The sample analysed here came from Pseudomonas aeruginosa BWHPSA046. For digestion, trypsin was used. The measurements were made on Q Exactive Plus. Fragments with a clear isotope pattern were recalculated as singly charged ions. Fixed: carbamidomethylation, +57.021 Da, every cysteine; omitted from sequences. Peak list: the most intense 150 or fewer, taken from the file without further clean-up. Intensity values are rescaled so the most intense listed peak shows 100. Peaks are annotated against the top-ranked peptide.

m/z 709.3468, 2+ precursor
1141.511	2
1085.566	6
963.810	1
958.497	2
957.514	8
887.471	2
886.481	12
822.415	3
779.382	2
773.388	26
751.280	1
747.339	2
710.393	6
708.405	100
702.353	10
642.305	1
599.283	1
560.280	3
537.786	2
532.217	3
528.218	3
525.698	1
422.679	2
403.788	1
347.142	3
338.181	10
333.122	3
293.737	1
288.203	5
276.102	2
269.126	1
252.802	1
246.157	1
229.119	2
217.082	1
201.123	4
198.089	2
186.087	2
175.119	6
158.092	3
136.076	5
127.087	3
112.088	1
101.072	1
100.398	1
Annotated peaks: [(175.119, "y1 +R"), (288.203, "y2 +L"), (702.353, "y6"), (773.388, "y7 +A"), (886.481, "y8 +I"), (957.514, "y9 +A"), (1085.566, "y10 +Q"), (186.087, "b2 +NA"), (333.122, "b3 +M[Oxidation]"), (532.217, "b5 +QA"), (269.126, "b3-CH4SO"), (158.092, "a2"), (201.123, "int(DL-CO)"), (229.119, "int(DL)"), (276.102, "int(M[Oxidation]Q)"), (101.072, "imm(Q)"), (112.088, "imm(R-NH3)")]
Potential peptides:
1) NAM[Oxidation]QAIAGQNDLR	99%
Calculated mass: 1416.6780 Da; Precursor mass error: +0.8 ppm; Intensity explained: 36%; Bond coverage: 8 of 12; Observed mass: 1416.679 Da; Order not fixed by the main ion series: N1-A2, G8-D11